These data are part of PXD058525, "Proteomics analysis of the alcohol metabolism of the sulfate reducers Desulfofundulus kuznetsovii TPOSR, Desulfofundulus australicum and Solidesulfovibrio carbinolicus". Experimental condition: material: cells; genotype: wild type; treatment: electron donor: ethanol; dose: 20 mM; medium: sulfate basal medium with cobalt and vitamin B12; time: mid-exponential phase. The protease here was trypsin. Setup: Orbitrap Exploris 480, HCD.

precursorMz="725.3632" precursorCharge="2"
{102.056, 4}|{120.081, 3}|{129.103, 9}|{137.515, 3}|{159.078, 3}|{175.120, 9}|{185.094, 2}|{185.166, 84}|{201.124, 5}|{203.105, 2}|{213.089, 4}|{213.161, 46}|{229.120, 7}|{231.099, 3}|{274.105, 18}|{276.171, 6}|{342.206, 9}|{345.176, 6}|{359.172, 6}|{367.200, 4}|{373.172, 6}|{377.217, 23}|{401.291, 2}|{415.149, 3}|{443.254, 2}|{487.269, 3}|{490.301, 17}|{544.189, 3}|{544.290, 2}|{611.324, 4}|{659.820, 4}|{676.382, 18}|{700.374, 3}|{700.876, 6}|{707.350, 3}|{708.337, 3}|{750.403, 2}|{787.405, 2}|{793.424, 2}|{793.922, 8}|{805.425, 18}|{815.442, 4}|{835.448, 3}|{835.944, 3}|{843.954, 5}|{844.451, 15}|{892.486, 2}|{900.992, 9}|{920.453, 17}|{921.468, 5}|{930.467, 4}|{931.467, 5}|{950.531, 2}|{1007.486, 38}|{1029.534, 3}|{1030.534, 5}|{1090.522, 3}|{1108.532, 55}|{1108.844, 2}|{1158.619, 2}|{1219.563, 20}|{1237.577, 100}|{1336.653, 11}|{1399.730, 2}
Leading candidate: IVETSDEWITTR (90%)
Mass error: -2.0 ppm; Bond coverage: 11 of 11; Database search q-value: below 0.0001; From protein: Beta-ketoacyl-[acyl-carrier-protein] synthase III (fabH, A0A4P6HM95); Location: 27-38
Marked peaks:
175.120  y1
276.171  y2
377.217  y3
490.301  y4
676.382  y5
805.425  y6
920.453  y7
1007.486  y8
1108.532  y9
1237.577  y10
1336.653  y11
213.161  b2
342.206  b3
443.254  b4
1090.522  y9-H2O
1219.563  y10-H2O
659.820  y11-H2O^2+
185.166  a2
185.094  internal-TT-H2O
201.124  internal-VE-CO
203.105  internal-TT
213.089  internal-ET-H2O
229.120  internal-VE
231.099  internal-ET
102.056  Imm-E
Likely co-fragmented peptide: TGDVITSVGGQKVDNANDLLR (3+, m/z 724.72): b2 159.078, b3 274.105, b4 373.172, y3 401.291, y7 815.442, y8 930.467, y9 1029.534, y13 1399.730